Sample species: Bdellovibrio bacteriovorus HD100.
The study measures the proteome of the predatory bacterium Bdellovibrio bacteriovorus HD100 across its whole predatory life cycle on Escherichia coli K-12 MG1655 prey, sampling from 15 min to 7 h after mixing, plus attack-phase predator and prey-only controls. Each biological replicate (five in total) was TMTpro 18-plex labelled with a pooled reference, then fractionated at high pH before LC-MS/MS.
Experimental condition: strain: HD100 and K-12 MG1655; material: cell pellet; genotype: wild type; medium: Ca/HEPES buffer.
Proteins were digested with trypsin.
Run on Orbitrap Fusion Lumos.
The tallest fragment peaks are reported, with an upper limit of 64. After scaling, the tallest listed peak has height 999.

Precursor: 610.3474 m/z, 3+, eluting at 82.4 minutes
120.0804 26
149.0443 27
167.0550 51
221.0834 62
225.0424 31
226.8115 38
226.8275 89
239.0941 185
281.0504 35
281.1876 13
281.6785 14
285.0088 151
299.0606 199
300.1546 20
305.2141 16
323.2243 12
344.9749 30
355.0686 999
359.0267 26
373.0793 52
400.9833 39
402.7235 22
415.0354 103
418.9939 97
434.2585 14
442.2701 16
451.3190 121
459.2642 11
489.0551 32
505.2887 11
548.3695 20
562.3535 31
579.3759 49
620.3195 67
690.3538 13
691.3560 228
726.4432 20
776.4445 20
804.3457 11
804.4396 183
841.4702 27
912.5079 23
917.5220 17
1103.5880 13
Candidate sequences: {"[+304.2071]-EADAILADFQK[+304.2071]": "99%"}
Mods: a TMTpro tag on the N-terminus and a TMTpro tag on K11; Elemental formula: C70[13C]14H135N15[15N]4O25; Monoisotopic mass: 1828.0228 Da; Error: -1.3 ppm; Explained intensity: 28%; Bond coverage: 10 of 10; Source protein: Large Ala/Glu-rich protein (Bd1169, Q6MNR9); Protein positions: 200-210; Organism: Bdellovibrio bacteriovorus; Neutral mass: 1828.020 Da
Marked peaks: 691.3560 (b4), 804.4396 (b5), 451.3190 (y1), 620.3195 (b3), 579.3759 (y2), 562.3535 (y2-NH3), 841.4702 (y4), 120.0804 (immonium F), 912.5079 (y5), 726.4432 (y3), 776.4445 (a5), 300.1546 (internal DAI), 917.5220 (b6), 305.2141 (tag ion), 434.2585 (b1), 281.6785 (y2-NH3++), 1103.5880 (b8), 505.2887 (b2)